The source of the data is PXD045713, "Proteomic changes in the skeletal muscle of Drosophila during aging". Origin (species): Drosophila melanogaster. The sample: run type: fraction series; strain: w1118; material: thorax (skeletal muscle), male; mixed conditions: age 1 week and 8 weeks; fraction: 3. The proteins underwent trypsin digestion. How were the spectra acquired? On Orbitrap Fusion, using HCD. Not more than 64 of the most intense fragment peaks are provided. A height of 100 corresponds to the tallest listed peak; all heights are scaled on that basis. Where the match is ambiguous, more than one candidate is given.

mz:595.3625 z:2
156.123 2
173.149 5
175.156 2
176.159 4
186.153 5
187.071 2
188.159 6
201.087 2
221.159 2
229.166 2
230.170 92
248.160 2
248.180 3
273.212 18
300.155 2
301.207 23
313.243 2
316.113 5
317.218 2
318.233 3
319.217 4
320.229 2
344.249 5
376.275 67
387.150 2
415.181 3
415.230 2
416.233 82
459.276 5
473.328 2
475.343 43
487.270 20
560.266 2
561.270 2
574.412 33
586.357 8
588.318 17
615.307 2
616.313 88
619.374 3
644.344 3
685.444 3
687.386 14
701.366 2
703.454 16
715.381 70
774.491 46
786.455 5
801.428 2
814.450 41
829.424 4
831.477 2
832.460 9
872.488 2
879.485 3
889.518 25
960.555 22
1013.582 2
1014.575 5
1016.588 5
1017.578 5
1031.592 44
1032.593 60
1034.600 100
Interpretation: [+229.1629]-ADAEVVK[+229.1629] (high)
Modifications: a TMT 6/10/11-plex tag on the N-terminus and a TMT 6/10/11-plex tag on K7
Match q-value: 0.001
Neutral mass: 1188.710 Da
Residues whose order the peaks leave open: none
Identified fragments:
156.123 2 ?
173.149 5 ?
175.156 2 ?
176.159 4 ?
186.153 5 ?
187.071 2 internal-DA
188.159 6 ?
201.087 2 internal-AE
221.159 2 ?
229.166 2 ?
230.170 92 cleaved tag
248.160 2 ?
248.180 3 ?
273.212 18 a1
300.155 2 internal-AEV
301.207 23 b1
313.243 2 ?
316.113 5 internal-DAE
317.218 2 ?
318.233 3 ?
319.217 4 ?
320.229 2 ?
344.249 5 ?
376.275 67 y1
387.150 2 ?
415.181 3 internal-DAEV
415.230 2 ?
416.233 82 b2
459.276 5 a3
473.328 2 ?
475.343 43 y2
487.270 20 b3
560.266 2 ?
561.270 2 ?
574.412 33 y3
586.357 8 precursor-H2O^2
588.318 17 a4
615.307 2 ?
616.313 88 b4
619.374 3 ?
644.344 3 ?
685.444 3 y4-H2O
687.386 14 a5
701.366 2 ?
703.454 16 y4
715.381 70 b5
774.491 46 y5
786.455 5 a6
801.428 2 ?
814.450 41 b6
829.424 4 ?
831.477 2 ?
832.460 9 ?
872.488 2 y6-NH3
879.485 3 ?
889.518 25 y6
960.555 22 ?
1013.582 2 ?
1014.575 5 ?
1016.588 5 ?
1017.578 5 ?
1031.592 44 ?
1032.593 60 ?
1034.600 100 ?